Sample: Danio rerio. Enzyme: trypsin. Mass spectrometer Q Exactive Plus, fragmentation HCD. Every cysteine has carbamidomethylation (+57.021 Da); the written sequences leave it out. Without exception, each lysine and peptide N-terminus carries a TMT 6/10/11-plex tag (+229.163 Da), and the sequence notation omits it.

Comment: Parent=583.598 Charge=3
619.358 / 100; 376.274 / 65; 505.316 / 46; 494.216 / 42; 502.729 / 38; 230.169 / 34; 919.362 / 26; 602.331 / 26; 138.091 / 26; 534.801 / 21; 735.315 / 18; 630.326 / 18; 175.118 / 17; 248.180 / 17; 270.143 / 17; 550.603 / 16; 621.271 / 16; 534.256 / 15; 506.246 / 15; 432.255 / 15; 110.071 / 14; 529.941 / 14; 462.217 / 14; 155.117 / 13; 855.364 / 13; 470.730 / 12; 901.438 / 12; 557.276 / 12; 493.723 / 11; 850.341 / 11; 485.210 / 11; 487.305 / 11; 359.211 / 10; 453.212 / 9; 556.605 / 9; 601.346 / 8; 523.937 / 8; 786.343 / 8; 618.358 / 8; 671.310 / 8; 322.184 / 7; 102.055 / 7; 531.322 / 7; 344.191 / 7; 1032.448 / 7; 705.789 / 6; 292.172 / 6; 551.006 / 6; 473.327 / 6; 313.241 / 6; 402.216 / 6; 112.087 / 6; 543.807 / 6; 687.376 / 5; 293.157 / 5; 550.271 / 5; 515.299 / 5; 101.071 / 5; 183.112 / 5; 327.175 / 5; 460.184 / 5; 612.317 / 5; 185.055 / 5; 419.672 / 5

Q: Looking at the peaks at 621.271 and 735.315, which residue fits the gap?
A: The step is 114.044; asparagine (N) has residue mass 114.043 and matches it.

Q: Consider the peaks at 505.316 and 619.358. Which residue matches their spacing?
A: The peaks are 114.042 apart, matching asparagine (N) with residue mass 114.043.

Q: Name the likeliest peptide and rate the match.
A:
1. EM(+15.99)DNDS(+79.97)INEK (prob. 99%)

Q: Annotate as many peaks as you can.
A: y1 (376.274), y2 (505.316), y3 (619.358), b1 (359.211), b2 (506.246), b3 (621.271), b4 (735.315), b5 (850.341), y2-H2O (487.305), y3-H2O (601.346), y3-NH3 (602.331), b3-CH4SO (557.276), b5-CH4SO (786.343), b6-H3PO4 (919.362), b7-H3PO4 (1032.448), immonium E (102.055), cleaved tag (230.169)

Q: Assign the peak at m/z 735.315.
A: The peak at m/z 735.315 belongs to b4, i.e. the first 4 residues (EMDN), charge 1+.

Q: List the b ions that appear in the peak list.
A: b1, b2, b3, b4 and b5.

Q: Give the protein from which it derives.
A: Caveolin (cav1, Q6YLH9), residues 33 to 42.